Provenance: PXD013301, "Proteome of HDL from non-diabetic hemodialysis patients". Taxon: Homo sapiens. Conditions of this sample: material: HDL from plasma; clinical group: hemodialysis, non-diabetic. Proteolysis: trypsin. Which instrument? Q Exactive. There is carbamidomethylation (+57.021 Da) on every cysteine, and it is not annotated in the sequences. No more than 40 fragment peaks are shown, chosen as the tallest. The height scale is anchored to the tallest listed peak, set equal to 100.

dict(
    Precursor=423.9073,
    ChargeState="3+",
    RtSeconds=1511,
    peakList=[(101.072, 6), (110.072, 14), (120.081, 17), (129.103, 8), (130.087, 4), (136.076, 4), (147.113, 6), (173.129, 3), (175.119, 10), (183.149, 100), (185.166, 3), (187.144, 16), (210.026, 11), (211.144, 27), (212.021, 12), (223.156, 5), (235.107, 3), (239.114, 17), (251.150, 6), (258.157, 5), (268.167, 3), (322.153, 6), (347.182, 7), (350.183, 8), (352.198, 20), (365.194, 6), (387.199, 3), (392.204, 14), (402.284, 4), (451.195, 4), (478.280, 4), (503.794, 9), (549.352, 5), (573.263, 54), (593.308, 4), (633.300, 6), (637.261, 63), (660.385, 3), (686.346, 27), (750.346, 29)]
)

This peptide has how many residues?
The peptide has 10 residues.

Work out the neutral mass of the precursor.
1268.700 Da = 3 × (m/z − 1.00728).

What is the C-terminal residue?
K, lysine.

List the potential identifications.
{"HINIDQFVRK": 0.99}

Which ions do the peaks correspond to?
imm Q	101.072
imm H	110.072
imm F	120.081
y1-18	129.103
y1-17	130.087
y1	147.113
a2	223.156
b2	251.150
b3-18	347.182
b3	365.194
y3	402.284
b4	478.280
y4	549.352
b5	593.308
y5-17	660.385

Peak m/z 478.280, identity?
Peak at m/z 478.280, assigned b4: the first 4 residues (HINI), charge 1+.

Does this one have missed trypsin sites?
1 missed, following R9.

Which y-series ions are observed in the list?
y1, y3 and y4.